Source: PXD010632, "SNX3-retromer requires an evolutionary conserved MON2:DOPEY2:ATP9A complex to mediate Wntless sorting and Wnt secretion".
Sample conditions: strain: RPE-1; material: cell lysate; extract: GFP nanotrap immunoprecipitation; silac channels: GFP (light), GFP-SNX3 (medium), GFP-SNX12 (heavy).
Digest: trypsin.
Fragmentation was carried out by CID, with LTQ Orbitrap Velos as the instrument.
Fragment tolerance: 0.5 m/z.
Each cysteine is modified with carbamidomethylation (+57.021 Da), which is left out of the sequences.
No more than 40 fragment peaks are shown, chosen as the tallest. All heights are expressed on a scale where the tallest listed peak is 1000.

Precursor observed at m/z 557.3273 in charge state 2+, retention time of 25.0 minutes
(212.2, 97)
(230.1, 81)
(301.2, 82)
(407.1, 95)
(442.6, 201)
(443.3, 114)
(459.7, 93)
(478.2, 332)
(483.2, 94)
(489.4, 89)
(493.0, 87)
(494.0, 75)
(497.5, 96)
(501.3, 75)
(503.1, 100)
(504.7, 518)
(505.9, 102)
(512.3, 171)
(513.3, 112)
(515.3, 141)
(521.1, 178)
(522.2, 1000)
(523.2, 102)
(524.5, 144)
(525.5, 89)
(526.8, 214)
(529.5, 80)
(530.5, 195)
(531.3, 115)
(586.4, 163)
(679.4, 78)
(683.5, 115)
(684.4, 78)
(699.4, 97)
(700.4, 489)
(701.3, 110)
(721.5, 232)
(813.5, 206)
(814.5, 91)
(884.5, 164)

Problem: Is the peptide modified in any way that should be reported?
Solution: Yes, the peptide is modified: a SILAC label on K9 and a heavy SILAC label on R10.

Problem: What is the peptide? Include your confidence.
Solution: ASAALNCLK(+4)R(+6)
Confidence in the match: confident, 99%

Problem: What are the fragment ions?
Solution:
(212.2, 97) b3-H2O
(230.1, 81) b3
(301.2, 82) b4
(407.1, 95) ?
(442.6, 201) ?
(443.3, 114) ?
(459.7, 93) ?
(478.2, 332) y8(2+)
(483.2, 94) ?
(489.4, 89) ?
(493.0, 87) ?
(494.0, 75) ?
(497.5, 96) ?
(501.3, 75) ?
(503.1, 100) ?
(504.7, 518) ?
(505.9, 102) ?
(512.3, 171) ?
(513.3, 112) ?
(515.3, 141) ?
(521.1, 178) ?
(522.2, 1000) y9(2+)
(523.2, 102) ?
(524.5, 144) ?
(525.5, 89) ?
(526.8, 214) ?
(529.5, 80) ?
(530.5, 195) ?
(531.3, 115) ?
(586.4, 163) y4
(679.4, 78) ?
(683.5, 115) ?
(684.4, 78) ?
(699.4, 97) ?
(700.4, 489) y5
(701.3, 110) y5+i
(721.5, 232) ?
(813.5, 206) y6
(814.5, 91) y6+i
(884.5, 164) y7

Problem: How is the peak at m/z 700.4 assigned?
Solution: The ion y5 accounts for m/z 700.4: the last 5 residues (NCLKR), charge 1+.

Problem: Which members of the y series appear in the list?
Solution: y4, y5, y6, y7, y8 and y9.

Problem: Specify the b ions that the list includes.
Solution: b3 and b4.

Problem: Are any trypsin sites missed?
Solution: Zero missed sites.